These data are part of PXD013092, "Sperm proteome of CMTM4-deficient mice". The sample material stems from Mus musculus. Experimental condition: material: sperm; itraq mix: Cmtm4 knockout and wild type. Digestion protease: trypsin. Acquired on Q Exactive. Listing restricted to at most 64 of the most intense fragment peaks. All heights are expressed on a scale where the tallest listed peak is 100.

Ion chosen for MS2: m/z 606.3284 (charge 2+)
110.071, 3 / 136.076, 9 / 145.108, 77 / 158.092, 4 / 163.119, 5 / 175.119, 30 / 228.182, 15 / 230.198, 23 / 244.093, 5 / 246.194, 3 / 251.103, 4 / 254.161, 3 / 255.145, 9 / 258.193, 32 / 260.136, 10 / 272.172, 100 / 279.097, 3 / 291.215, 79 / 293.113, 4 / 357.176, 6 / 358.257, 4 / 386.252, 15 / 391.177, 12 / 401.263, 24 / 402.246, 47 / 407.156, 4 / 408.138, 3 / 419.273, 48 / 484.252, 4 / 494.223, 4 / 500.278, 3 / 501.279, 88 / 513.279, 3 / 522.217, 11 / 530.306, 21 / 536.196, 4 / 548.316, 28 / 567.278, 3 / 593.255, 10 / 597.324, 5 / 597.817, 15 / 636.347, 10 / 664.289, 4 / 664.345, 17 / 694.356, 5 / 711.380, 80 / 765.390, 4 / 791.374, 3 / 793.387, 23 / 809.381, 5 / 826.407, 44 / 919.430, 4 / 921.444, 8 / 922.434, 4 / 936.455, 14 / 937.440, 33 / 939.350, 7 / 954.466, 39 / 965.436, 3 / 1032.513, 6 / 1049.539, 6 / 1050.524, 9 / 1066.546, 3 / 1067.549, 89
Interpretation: [iTRAQ4plex]-LQDYEQK[iTRAQ4plex] [99%]
PTMs: an iTRAQ 4-plex tag on the N-terminus and an iTRAQ 4-plex tag on K7
Chemical formula: C48[13C]6H86N12[15N]2O17
Precursor error: -1.2 ppm
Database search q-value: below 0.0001
From protein: Ezrin (Ezr, P26040)
Residues: 351-357
Protein's organism: Mus musculus
Neutral mass: 1210.642 Da
Assigned peaks:
- 501.28: b3
- 711.38: y4
- 291.22: y1
- 145.11: cleaved tag
- 419.27: y2
- 402.25: y2-NH3
- 826.41: y5
- 954.47: y6
- 937.44: y6-NH3
- 258.19: b1
- 548.32: y3
- 401.26: y2-H2O
- 793.39: b5
- 230.20: a1
- 530.31: y3-H2O
- 664.35: b4
- 386.25: b2
- 597.82: precursor-NH3++
- 936.46: y6-H2O
- 636.35: a4
- 136.08: imm. Y
- 921.44: b6
- 809.38: y5-NH3
- 597.32: precursor-H2O++
- 244.09: internal-QD
- 694.36: y4-NH3
- 765.39: a5
- 358.26: a2
- 407.16: internal-QDY
- 293.11: internal-YE
- 251.10: internal-DY-CO
- 484.25: b3-NH3
- 536.20: internal-QDYE
- 408.14: internal-DYE
- 279.10: internal-DY